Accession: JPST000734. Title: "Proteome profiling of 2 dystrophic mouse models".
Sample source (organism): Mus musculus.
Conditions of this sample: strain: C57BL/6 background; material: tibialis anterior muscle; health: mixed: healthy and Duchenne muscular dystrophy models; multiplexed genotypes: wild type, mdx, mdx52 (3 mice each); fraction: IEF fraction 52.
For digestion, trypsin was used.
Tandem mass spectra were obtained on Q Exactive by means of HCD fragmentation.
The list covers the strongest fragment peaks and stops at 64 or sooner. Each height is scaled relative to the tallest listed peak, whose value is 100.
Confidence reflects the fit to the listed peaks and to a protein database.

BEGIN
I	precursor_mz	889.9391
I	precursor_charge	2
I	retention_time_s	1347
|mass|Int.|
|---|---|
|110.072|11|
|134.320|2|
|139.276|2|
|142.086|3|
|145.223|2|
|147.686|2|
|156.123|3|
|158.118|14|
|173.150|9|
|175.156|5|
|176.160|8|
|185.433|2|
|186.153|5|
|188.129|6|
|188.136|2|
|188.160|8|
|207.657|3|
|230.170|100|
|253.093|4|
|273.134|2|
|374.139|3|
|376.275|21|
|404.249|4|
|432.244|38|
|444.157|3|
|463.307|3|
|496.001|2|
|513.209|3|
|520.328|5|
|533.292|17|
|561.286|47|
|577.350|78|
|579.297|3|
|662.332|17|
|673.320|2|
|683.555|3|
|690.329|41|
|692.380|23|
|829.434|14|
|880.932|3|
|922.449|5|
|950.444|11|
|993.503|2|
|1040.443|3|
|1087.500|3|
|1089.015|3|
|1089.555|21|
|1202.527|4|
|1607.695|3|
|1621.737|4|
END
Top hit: (tmt)-W(ox)EEPYHDGGSK(tmt) [0.90]
Intensity explained: 81% | Backbone bonds with an ion: 9 of 10 | Source protein: Titin (Ttn, A2ASS6) | Location: 30650-30660 | Taxon: Mus musculus | Observed mass: 1777.864 Da | Order not fixed by the main ion series: P4-Y5
Assigned peaks: 230.170 -> tag ion, 577.350 -> y(4), 561.286 -> b(2), 690.329 -> b(3), 432.244 -> b(1), 692.380 -> y(5), 1089.555 -> y(8), 376.275 -> y(1), 533.292 -> a(2), 662.332 -> a(3), 829.434 -> y(6), 950.444 -> b(5), 110.072 -> immonium H, 922.449 -> a(5), 520.328 -> y(3), 1202.527 -> b(7), 253.093 -> internal HD, 404.249 -> a(1), 1087.500 -> b(6), 880.932 -> precursor-18(2+), 463.307 -> y(2), 513.209 -> internal PYHD